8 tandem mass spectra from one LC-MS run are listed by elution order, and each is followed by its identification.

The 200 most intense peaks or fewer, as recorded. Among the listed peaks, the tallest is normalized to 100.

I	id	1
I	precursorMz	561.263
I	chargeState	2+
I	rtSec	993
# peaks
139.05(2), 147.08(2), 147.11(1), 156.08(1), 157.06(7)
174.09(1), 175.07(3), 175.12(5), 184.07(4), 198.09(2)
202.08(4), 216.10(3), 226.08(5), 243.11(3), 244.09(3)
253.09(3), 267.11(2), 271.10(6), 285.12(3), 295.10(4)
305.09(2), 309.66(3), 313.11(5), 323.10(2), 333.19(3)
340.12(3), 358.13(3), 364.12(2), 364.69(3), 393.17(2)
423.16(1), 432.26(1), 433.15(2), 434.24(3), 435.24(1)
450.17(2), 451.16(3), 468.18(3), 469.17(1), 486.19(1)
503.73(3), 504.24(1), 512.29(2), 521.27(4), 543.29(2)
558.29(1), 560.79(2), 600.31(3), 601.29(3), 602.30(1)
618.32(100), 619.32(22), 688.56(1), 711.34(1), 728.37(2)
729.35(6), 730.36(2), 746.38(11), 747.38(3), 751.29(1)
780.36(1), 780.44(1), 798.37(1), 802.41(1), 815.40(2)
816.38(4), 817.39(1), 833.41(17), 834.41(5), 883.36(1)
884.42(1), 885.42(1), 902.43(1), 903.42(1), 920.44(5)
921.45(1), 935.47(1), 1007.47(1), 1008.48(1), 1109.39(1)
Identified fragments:
618.32 y6
619.32 y6 iso1
833.41 y8
746.38 y7
157.06 int(SS-H2O)
271.10 b4-H2O
729.35 y7-NH3
175.12 y1
920.44 y9
834.41 y8 iso1
521.27 y5
202.08 b3
184.07 b3-H2O
816.38 y8-NH3
601.29 y6-NH3
333.19 y3
175.07 int(SS)
600.31 y6-H2O
358.13 b5-H2O
434.24 y4
747.38 y7 iso1
364.69 y7-H2O++
309.66 y6++
216.10 int(SQ)
728.37 y7-H2O
147.08 int(SS-CO)
198.09 int(SQ-H2O)
730.36 y7-NH3 iso1
815.40 y8-H2O
921.45 y9 iso1
486.19 b6-H2O
174.09 a3
903.42 y9-NH3
1007.47 y10
435.24 y4 iso1
817.39 y8-NH3 iso1
602.30 y6-NH3 iso1
902.43 y9-H2O
1008.48 y10 iso1
Rank 1: GGSSSQPSTSAR [99%]
Explained intensity: 77%
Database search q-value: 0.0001
Source protein: E3 ubiquitin-protein ligase UHRF2 (Uhrf2, Q7TMI3)

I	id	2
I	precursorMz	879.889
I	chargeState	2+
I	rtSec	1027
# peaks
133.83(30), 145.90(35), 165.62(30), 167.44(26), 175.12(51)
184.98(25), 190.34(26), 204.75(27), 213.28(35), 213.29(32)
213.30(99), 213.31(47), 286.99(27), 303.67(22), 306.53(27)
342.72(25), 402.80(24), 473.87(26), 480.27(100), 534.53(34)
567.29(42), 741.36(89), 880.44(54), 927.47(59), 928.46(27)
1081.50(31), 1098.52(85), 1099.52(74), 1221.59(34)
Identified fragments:
480.27 y4
741.36 y7
1098.52 y11
1099.52 y11 iso1
927.47 y9
175.12 y1
567.29 y5
1081.50 y11-NH3
928.46 y9 iso1
Rank 1: NSSDQEGNSVSSSPAHR [90%]
Explained intensity: 45%
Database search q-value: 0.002
Source protein: MAX gene-associated protein (Mga, A2AWL7)

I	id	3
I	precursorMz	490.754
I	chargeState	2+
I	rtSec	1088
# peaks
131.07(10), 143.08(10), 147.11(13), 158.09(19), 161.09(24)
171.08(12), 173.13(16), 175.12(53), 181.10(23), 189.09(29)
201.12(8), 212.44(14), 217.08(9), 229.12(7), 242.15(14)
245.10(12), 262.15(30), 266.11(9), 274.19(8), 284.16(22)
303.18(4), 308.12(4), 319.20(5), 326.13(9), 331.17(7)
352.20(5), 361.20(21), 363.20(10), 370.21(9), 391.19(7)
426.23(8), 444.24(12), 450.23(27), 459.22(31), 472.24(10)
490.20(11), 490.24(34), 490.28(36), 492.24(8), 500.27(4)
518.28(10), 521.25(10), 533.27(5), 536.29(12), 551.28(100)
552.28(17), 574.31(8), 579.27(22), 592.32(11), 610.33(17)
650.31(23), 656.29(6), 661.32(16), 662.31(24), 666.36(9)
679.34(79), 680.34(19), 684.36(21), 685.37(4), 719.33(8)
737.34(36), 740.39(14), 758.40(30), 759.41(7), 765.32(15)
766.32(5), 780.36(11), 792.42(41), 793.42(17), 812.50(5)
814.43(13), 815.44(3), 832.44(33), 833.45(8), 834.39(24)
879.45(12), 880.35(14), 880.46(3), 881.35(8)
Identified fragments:
551.28 y5
679.34 y6
175.12 y1
792.42 y7
189.09 b2
450.23 y4
662.31 y6-NH3
161.09 a2
284.16 b3-H2O
158.09 y1-NH3
680.34 y6 iso1
793.42 y7 iso1
552.28 y5 iso1
173.13 int(SL-CO)
661.32 y6-H2O
242.15 int(LQ)
879.45 y8
171.08 b2-H2O
363.20 y3
201.12 int(SL)
331.17 y6-H2O++
533.27 y5-H2O
880.46 y8 iso1
Rank 1: TSLQTSSTR [99%]
Explained intensity: 43%
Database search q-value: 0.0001
Source protein: Transcriptional repressor p66 alpha (Gatad2a, Q8CHY6)
Likely interfering peptide: M[Oxidation]PSASTESR [z=2] - b2 245.10, y2 262.15, y3 391.19, y4 492.24, y5 579.27, y6 650.31, y7 737.34, y8 834.39

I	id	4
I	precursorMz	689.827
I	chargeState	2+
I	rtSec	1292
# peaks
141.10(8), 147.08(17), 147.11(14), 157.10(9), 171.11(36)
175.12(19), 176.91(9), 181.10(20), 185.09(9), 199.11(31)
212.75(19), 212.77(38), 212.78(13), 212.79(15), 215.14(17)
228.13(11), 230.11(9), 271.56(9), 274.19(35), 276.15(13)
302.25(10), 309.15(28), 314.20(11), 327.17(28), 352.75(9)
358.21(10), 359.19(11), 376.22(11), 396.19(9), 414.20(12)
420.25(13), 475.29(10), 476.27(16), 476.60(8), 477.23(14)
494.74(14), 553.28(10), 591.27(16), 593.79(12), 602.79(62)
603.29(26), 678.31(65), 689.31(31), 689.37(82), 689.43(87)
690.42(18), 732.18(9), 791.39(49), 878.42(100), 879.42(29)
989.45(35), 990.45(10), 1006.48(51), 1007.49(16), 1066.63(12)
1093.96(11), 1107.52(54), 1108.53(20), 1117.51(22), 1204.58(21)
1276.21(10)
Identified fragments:
878.42 y8
678.31 y6
602.79 y11++
1107.52 y10
1006.48 y9
791.39 y7
171.11 int(PT-CO)
989.45 b10
199.11 int(PT)
879.42 y8 iso1
309.15 int(PTQ-H2O)
327.17 int(PTQ)
603.29 y11++ iso1
1204.58 y11
1108.53 y10 iso1
181.10 int(PT-H2O)
147.08 a2
591.27 y5
1007.49 y9 iso1
147.11 y1
477.23 y4
494.74 y9-H2O++
276.15 y2
414.20 int(SPTQ)
593.79 y11-H2O++
990.45 b10 iso1
185.09 int(SP)
230.11 int(TQ)
157.10 int(SP-CO)
Rank 1: SSPTQSLSNSNEK [99%]
Explained intensity: 58%
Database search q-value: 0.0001
Source protein: Proliferation marker protein Ki-67 (Mki67, E9PVX6)

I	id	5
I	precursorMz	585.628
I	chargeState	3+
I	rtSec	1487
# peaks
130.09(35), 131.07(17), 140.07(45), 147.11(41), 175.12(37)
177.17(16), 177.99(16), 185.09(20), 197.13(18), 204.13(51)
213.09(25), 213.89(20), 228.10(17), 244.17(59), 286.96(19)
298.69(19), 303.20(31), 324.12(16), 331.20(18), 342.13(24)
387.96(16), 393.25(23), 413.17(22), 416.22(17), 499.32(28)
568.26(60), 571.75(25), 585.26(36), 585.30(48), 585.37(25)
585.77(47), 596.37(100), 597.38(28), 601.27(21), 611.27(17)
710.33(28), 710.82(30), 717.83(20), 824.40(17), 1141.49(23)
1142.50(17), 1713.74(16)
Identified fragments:
596.37 y6
204.13 y2
147.11 y1
130.09 y1-NH3
303.20 y3
499.32 y5
597.38 y6 iso1
213.09 b2-NH3
342.13 b3-NH3
1141.49 b10-H2O
393.25 int(PPVV)
413.17 b4-NH3
717.83 b13-H2O++
298.69 y6++
197.13 int(PV)
1142.50 b10-H2O iso1
Rank 1: QTEAEDRNSQPPVVGK [90%]
Explained intensity: 42%
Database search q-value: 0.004
Source protein: Peroxisome proliferator-activated receptor gamma coactivator-related protein 1 (Pprc1, Q6NZN1)

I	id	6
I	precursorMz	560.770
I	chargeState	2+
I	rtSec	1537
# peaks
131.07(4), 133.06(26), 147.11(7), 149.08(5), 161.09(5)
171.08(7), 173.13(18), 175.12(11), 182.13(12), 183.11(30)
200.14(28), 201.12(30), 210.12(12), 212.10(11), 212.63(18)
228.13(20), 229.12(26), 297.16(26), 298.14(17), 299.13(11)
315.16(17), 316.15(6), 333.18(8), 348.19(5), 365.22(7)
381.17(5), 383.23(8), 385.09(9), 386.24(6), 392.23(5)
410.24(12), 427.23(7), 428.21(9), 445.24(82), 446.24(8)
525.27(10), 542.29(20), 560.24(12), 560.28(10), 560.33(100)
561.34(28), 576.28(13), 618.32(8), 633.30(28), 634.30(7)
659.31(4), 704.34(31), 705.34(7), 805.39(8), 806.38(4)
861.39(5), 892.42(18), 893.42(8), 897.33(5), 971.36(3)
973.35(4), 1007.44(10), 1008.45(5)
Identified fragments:
445.24 y4
704.34 y7
201.12 a2
633.30 y6
229.12 b2
892.42 y9
298.14 b3-H2O
576.28 y5
212.10 int(PN)
299.13 int(PNS)
1007.44 y10
428.21 y4-NH3
446.24 y4 iso1
893.42 y9 iso1
805.39 y8
147.11 y1
634.30 y6 iso1
427.23 y4-H2O
705.34 y7 iso1
316.15 b3
348.19 y3
1008.45 y10 iso1
806.38 y8 iso1
Rank 1: LDSTAGMPNSK [99%]
Explained intensity: 42%
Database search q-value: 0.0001
Source protein: Proliferation marker protein Ki-67 (Mki67, E9PVX6)

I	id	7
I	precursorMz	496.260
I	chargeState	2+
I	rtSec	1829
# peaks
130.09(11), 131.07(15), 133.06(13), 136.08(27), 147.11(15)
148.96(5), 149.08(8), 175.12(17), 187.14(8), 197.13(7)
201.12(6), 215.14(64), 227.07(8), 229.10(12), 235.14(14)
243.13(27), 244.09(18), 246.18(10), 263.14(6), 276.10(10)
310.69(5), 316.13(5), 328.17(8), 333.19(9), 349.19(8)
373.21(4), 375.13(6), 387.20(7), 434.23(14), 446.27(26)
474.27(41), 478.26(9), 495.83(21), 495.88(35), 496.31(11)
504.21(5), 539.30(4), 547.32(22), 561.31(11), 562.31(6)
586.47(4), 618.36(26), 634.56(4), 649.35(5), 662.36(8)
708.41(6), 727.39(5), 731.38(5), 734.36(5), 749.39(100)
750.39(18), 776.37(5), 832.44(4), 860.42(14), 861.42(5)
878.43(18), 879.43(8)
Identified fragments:
749.39 y7
215.14 a2
474.27 y4
243.13 b2
878.43 y8
750.39 y7 iso1
147.11 y1
860.42 y8-H2O
229.10 int(PM)
561.31 y5
130.09 y1-NH3
246.18 y2
662.36 y6
328.17 int(PMV)
879.43 y8 iso1
562.31 y5 iso1
731.38 y7-H2O
316.13 int(SPM)
861.42 y8-H2O iso1
Rank 1: LESTSPMVK [99%]
Explained intensity: 48%
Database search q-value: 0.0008
Source protein: Nuclear receptor corepressor 1 (Ncor1, Q60974)

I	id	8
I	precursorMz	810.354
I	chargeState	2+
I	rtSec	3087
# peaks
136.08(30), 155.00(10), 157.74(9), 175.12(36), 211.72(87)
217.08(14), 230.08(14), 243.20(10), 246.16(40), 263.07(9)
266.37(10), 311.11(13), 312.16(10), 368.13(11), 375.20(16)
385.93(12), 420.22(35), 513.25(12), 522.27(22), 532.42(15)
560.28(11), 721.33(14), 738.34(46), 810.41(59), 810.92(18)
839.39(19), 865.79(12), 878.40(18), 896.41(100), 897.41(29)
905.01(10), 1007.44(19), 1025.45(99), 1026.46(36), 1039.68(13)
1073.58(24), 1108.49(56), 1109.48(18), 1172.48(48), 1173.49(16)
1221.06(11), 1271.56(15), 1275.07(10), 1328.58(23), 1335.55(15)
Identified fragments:
896.41 y8
1025.45 y9
1108.49 y10-CH4SO
1172.48 y10
738.34 y6
246.16 y2
175.12 y1
1026.46 y9 iso1
136.08 imm. Y
897.41 y8 iso1
1328.58 y12-CH4SO
522.27 y4
1007.44 y9-H2O
839.39 y7
878.40 y8-H2O
375.20 y3
1173.49 y10 iso1
1271.56 y11-CH4SO
1335.55 y11
217.08 int(SE)
311.11 int(YM[Oxidation])
368.13 int(GYM[Oxidation])
Rank 1: GGLGYM[Oxidation]EGTSEFEAR [99%]
Explained intensity: 63%
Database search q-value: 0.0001
Source protein: Tyrosine-protein kinase BAZ1B (Baz1b, Q9Z277)

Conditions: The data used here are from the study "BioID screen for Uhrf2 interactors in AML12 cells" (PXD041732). Sample from Mus musculus. Recorded for this sample: strain: AML12; material: hepatocyte cell line cells; genotype: doxycycline-inducible Uhrf2-BioID; treatment: doxycycline + MG-132; dose: doxycycline 10 ug/ml, MG-132 5 uM; medium: DMEM, 10% FBS, 1% penicillin/streptomycin, 50 uM biotin; extract: streptavidin pull-down of biotinylated proteins. Protein cleavage by trypsin. The experiment used Q Exactive HF as its mass spectrometer.